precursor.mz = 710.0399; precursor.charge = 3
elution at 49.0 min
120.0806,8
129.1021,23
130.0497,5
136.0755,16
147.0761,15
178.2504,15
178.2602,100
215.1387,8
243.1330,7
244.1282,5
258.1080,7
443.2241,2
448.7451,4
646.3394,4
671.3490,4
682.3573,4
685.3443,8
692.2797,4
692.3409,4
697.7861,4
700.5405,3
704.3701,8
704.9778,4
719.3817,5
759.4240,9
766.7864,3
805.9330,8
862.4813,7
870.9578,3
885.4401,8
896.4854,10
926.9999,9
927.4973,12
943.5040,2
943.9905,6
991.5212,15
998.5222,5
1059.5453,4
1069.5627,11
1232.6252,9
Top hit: LEAERAQSIAYHLKIEEQ
ID confidence: 99%
PTMs: none
Formula: C93H150N26O31
Mass error: +0.9 ppm
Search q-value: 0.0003
Taxon: Homo sapiens
Measured neutral mass: 2127.098 Da
Residues the ladder does not order: L1-E2, A3-S8
Labelled peaks: [(136.0755, "imm Y"), (147.0761, "y1"), (991.5212, "b17^2"), (927.4973, "b16^2 M+1"), (1069.5627, "b10"), (896.4854, "y7"), (1232.6252, "b11"), (926.9999, "b16^2"), (759.4240, "y6"), (805.9330, "b14^2"), (215.1387, "a2"), (704.3701, "parent-17^3"), (885.4401, "b8"), (685.3443, "b12^2"), (258.1080, "y2-18"), (862.4813, "b15^2"), (243.1330, "b2"), (998.5222, "b9"), (130.0497, "y1-17"), (1059.5453, "y8"), (448.7451, "y7^2"), (646.3394, "y5"), (443.2241, "b8^2")]

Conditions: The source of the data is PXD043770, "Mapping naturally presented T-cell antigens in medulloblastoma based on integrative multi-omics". Sampled organism(s): Homo sapiens. Sample conditions: material: brain tumor tissue; clinical group: medulloblastoma; extract: HLA class II immunoprecipitation (Tü39 and L243). Keep in mind that nobody digested this sample with a protease before measuring it. Acquisition details: instrument Orbitrap Fusion Lumos, fragmentation HCD.